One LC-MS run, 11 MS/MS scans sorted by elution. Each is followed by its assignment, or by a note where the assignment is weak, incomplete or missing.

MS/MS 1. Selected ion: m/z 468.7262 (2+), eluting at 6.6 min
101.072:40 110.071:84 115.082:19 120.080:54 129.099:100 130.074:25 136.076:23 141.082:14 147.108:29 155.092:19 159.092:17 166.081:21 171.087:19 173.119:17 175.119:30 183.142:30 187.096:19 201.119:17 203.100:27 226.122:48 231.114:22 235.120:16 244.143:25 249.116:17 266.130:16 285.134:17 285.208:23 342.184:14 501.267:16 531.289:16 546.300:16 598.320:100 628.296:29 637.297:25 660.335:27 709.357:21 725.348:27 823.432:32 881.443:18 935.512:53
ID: no peptide assigned

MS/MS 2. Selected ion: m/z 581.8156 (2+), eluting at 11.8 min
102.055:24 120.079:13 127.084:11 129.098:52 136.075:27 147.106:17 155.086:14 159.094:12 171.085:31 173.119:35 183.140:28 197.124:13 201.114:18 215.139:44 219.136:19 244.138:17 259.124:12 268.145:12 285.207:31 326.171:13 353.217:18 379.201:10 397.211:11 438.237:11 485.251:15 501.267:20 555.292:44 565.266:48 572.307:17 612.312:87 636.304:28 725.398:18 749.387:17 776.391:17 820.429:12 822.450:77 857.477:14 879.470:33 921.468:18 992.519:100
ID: no peptide assigned

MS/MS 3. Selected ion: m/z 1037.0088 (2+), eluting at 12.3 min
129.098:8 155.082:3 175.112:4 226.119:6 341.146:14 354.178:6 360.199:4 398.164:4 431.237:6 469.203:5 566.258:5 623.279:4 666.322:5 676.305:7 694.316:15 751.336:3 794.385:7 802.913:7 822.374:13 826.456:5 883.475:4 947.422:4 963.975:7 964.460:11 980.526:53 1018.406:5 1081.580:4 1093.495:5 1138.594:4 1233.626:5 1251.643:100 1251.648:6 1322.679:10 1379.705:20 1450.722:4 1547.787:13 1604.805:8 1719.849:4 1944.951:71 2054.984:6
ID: GSPGADGPAGAPGTPGPQGIAGQR 90%
Formula: C86H137N29O31; Bonds covered: 7 of 23; Order not shown by the fragments: G1-P12, P17-I20, G22-R24
Ions assigned:
  980.526 y10
  431.237 y4
  826.456 y8
  1093.495 b14
  1138.594 y12
  1081.580 y11
  360.199 y3
  883.475 y9

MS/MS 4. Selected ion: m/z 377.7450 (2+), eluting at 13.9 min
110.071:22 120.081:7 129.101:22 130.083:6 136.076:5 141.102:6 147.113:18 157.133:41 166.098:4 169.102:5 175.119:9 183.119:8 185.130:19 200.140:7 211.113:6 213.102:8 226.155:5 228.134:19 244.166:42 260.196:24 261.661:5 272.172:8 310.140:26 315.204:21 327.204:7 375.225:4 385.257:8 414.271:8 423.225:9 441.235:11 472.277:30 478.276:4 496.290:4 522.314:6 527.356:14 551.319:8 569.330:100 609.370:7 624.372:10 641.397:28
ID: INLVAPK 98%
Formula: C35H63N9O9; Bonds covered: 6 of 6; Order not shown by the fragments: none
Ions assigned:
  244.166 y2
  641.397 y6
  129.101 y1-H2O
  315.204 y3
  228.134 b2
  147.113 y1
  527.356 y5
  624.372 y6-NH3
  414.271 y4
  327.204 internal-NLV
  200.140 a2
  226.155 y2-H2O

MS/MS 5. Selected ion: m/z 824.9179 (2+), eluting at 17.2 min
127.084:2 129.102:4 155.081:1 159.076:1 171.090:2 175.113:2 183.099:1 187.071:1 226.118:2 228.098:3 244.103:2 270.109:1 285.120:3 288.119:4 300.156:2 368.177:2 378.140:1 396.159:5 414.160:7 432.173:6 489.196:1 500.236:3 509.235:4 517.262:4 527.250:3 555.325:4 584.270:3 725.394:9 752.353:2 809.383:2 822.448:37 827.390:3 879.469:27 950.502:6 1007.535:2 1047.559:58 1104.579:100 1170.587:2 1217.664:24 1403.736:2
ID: no confident match

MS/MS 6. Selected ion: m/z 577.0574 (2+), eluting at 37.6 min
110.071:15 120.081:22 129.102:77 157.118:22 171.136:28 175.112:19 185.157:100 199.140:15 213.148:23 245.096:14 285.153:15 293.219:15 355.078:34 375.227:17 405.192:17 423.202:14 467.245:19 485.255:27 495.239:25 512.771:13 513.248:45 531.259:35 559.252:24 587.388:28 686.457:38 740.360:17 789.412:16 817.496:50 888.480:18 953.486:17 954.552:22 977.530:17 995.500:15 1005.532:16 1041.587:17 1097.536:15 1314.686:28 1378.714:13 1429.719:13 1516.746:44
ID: none found
Some peaks fit a peptide that may have been co-isolated: LVSDGTDSHMVLVSLR, charge 3, m/z 576.97; its peaks: y5 587.388, y6 686.457, y7 817.496, y8 954.552, y9 1041.587, y12 1314.686, y13 1429.719, y14 1516.746

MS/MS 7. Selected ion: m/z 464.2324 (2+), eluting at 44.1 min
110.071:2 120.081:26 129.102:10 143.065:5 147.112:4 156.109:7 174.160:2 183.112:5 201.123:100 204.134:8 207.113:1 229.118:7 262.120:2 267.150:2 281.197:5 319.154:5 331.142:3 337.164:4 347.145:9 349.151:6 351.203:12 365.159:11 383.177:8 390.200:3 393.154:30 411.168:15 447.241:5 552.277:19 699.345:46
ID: DIFSNFGK 90%
Formula: C43H62N10O13; Bonds covered: 5 of 7; Order not shown by the fragments: D1-I2, S4-N5
Ions assigned:
  201.123 a2
  699.345 y6
  120.081 Imm-F
  552.277 y5
  351.203 y3
  129.102 y1-H2O
  204.134 y2
  229.118 b2
  349.151 internal-FSN
  147.112 y1
  331.142 internal-FSN-H2O
  262.120 internal-NF

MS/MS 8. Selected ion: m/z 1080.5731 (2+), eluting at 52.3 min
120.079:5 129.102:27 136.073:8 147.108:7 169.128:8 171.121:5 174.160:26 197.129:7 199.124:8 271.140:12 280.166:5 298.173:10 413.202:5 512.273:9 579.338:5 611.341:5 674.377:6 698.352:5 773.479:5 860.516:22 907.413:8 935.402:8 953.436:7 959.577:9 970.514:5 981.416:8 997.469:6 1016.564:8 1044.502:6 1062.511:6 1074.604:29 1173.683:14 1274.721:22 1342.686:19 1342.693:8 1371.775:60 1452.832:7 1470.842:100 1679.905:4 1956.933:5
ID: unassigned

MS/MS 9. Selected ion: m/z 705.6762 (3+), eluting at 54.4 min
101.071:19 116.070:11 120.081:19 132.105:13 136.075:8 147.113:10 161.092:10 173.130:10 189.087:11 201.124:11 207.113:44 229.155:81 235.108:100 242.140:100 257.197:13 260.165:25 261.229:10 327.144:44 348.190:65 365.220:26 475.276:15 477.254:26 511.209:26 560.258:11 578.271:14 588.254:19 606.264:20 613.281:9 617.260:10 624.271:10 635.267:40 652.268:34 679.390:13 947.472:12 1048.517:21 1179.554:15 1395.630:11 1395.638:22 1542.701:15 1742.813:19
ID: STAISLFSEMTDDDVKDIK 90%
Formula: C90H147N21O35S; Bonds covered: 8 of 18; Order not shown by the fragments: S1-T2, A3-I4, S5-L6, S8-E9, D12-I18
Ions assigned:
  1048.517 y9
  120.081 Imm-F
  1742.813 y15
  1542.701 y13
  1179.554 y10
  947.472 y8
  189.087 b2
  1395.630 y12
  161.092 a2
  147.113 y1

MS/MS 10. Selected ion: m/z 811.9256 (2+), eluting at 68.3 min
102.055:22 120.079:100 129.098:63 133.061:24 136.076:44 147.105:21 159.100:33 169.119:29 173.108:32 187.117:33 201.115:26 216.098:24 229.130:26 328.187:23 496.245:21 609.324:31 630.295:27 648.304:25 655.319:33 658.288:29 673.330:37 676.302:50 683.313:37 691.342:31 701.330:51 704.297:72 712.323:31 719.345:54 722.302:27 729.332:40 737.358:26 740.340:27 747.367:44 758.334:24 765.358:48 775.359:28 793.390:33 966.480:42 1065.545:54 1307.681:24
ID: unidentified

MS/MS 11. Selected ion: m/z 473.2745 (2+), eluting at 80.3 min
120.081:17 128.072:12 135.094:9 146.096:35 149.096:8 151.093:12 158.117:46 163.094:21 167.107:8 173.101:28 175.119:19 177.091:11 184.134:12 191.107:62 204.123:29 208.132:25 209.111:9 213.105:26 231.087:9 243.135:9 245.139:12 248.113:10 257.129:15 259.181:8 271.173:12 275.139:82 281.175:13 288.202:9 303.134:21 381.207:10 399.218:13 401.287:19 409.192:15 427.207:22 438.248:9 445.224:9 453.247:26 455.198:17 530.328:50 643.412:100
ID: TSNLLEIR 50%
Ions assigned:
  643.412 y5
  530.328 y4
  175.119 y1
  271.173 y2-NH3
  288.202 y2

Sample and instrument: Cleavage enzyme: trypsin.